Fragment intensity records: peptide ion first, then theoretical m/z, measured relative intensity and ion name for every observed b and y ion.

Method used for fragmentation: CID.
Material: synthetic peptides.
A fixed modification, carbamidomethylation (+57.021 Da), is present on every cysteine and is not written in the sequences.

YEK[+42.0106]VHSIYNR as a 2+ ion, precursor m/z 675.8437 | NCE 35
289.162 3 y2
293.113 4 b2
395.204 3 y6(2+)
444.738 7 y7(2+)
452.225 22 y3
463.219 63 b3
529.791 52 y8(2+)
562.287 15 b4
565.309 14 y4
588.788 1 b9(2+)
594.312 10 y9(2+)
652.341 57 y5
699.346 22 b5
786.378 8 b6
789.400 100 y6
888.469 42 y7
899.462 9 b7
1058.574 11 y8
1062.526 6 b8
1176.568 4 b9

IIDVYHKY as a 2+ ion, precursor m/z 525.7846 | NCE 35
182.081 44 y1
227.175 21 b2
310.176 12 y2
342.202 40 b3
412.701 35 y6(2+)
435.248 83 b7(2+)
441.271 4 b4
447.235 8 y3
469.243 23 y7(2+)
610.298 21 y4
709.367 15 y5
741.393 10 b6
824.394 100 y6
869.488 48 b7
937.478 6 y7

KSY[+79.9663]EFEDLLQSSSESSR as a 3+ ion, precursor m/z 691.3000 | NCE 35
216.134 3 b2
262.151 13 y2
283.132 1 y5(2+)
294.607 1 b4(2+)
326.648 2 y6(2+)
349.183 26 y3
368.141 1 b5(2+)
370.164 2 y7(2+)
432.662 5 b6(2+)
434.194 22 y8(2+)
459.164 3 b3
478.226 33 y4
490.736 17 y9(2+)
546.718 68 b8(2+)
565.258 60 y5
588.207 6 b4
603.260 96 b9(2+)
604.791 6 y11(2+)
652.290 94 y6
667.289 68 b10(2+)
669.313 10 y12(2+)
710.805 81 b11(2+)
735.275 6 b5
739.322 100 y7
742.847 3 y13(2+)
754.321 25 b12(2+)
797.837 15 b13(2+)
807.368 2 y14(2+)
862.359 47 b14(2+)
864.318 11 b6
867.380 74 y8
905.875 38 b15(2+)
928.883 3 y15(2+)
949.391 13 b16(2+)
972.399 2 y16(2+)
979.344 23 b7
980.464 20 y9
1092.429 65 b8
1093.548 23 y10
1205.513 35 b9
1333.571 2 b10

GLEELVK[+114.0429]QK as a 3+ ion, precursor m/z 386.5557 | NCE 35
147.113 1 y1
171.113 18 b2
259.158 6 y3(2+)
275.171 4 y2
300.155 2 b3
308.692 7 y4(2+)
365.235 8 y5(2+)
429.198 9 b4
442.248 1 b7(2+)
494.277 100 y7(2+)
506.277 1 b8(2+)
517.309 12 y3
542.282 6 b5
550.819 1 y8(2+)
616.378 2 y4
641.350 2 b6
729.462 1 y5

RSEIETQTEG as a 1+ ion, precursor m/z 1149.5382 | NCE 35
373.183 8 b3
486.267 4 b4
615.310 43 b5
716.357 4 b6
844.416 12 b7
945.464 11 b8
1074.506 100 b9

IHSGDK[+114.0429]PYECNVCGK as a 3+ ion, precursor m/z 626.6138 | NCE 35
204.134 5 y2
251.150 42 b2
338.182 5 b3
364.165 18 y3
369.157 3 y6(2+)
376.688 4 b6(2+)
425.214 4 b7(2+)
433.678 2 y7(2+)
463.233 7 y4
506.746 11 b8(2+)
510.231 11 b5
515.210 2 y8(2+)
563.736 42 y9(2+)
571.267 21 b9(2+)
577.276 18 y5
651.283 4 b10(2+)
684.805 40 y10(2+)
708.304 2 b11(2+)
737.307 42 y6
742.319 2 y11(2+)
752.369 20 b6
757.838 19 b12(2+)
770.830 25 y12(2+)
814.346 100 y13(2+)
837.854 10 b13(2+)
849.421 2 b7
866.349 33 y7
882.875 7 y14(2+)
1012.485 1 b8
1029.413 6 y8
1126.466 22 y9

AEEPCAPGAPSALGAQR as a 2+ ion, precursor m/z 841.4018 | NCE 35
330.130 1 b3
400.225 2 y8(2+)
431.236 6 y4
512.780 2 y11(2+)
544.320 4 y5
587.213 3 b5
615.357 3 y6
628.314 1 y13(2+)
658.250 33 b6
676.841 100 y14(2+)
702.389 1 y7
741.362 11 y15(2+)
755.303 2 b7
799.442 44 y8
805.883 2 y16(2+)
812.324 3 b8
870.479 3 y9
883.361 23 b9
927.501 3 y10
1024.553 81 y11
1067.446 1 b11
1095.591 10 y12
1138.483 2 b12
1251.567 5 b13
1352.674 3 y14
1379.626 2 b15
1507.685 2 b16

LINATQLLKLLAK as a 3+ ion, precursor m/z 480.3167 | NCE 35
227.175 6 b2
514.347 2 y9(2+)
549.866 4 y10(2+)
606.887 100 y11(2+)
663.429 7 y12(2+)

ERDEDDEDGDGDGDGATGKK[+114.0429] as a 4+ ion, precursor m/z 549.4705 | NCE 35
261.156 2 y1
274.164 2 y4(2+)
286.151 1 b2
309.682 1 y5(2+)
323.127 2 b5(2+)
338.193 2 y6(2+)
340.497 2 y10(3+)
378.839 2 y11(3+)
380.641 6 b6(2+)
389.251 6 y2
397.846 4 y12(3+)
401.178 4 b3
424.217 13 y8(2+)
436.188 43 y13(3+)
445.162 30 b7(2+)
446.272 7 y3
479.203 6 y14(3+)
481.731 13 y9(2+)
502.676 28 b8(2+)
510.241 50 y10(2+)
517.545 12 y15(3+)
530.221 100 b4
531.186 56 b9(2+)
555.887 2 y16(3+)
567.755 22 y11(2+)
588.700 17 b10(2+)
596.265 66 y12(2+)
598.901 2 y17(3+)
617.211 5 b11(2+)
618.357 3 y5
637.244 4 y18(3+)
645.247 39 b5
653.779 95 y13(2+)
674.724 7 b12(2+)
675.378 8 y6
689.277 6 y19(3+)
703.235 4 b13(2+)
718.300 11 y14(2+)
760.274 9 b6
775.814 3 y15(2+)
789.259 1 b15(2+)
790.405 1 y7
889.317 5 b7
1004.344 1 b8

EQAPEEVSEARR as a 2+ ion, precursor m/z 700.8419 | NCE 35
258.108 5 b2
329.146 4 b3
359.204 8 y6(2+)
402.257 27 y3
423.725 25 y7(2+)
488.246 1 y8(2+)
531.300 3 y4
536.773 73 y9(2+)
555.241 4 b5
572.291 43 y10(2+)
613.786 1 b11(2+)
618.332 14 y5
636.321 100 y11(2+)
684.284 17 b6
717.400 19 y6
783.352 3 b7
846.443 12 y7
870.384 1 b8
975.485 2 y8
999.427 4 b9
1072.538 8 y9
1143.575 3 y10
1226.565 16 b11

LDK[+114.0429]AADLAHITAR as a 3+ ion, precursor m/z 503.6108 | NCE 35
175.119 9 y1
229.118 13 b2
246.156 6 y2
271.650 7 b4(2+)
299.177 67 y5(2+)
334.696 13 y6(2+)
347.204 41 y3
364.682 3 b6(2+)
391.238 96 y7(2+)
421.224 10 b7(2+)
448.751 19 y8(2+)
456.743 10 b8(2+)
460.288 90 y4
471.256 52 b3
484.270 94 y9(2+)
519.788 77 y10(2+)
525.272 28 b9(2+)
542.293 14 b4
581.814 13 b10(2+)
597.347 36 y5
613.330 10 b5
632.338 16 b11(2+)
640.857 59 y11(2+)
667.857 14 b12(2+)
668.384 17 y6
698.371 100 y12(2+)
728.357 35 b6
781.468 4 y7
841.441 9 b7
896.495 3 y8
912.479 17 b8
967.532 3 y9
1038.569 1 y10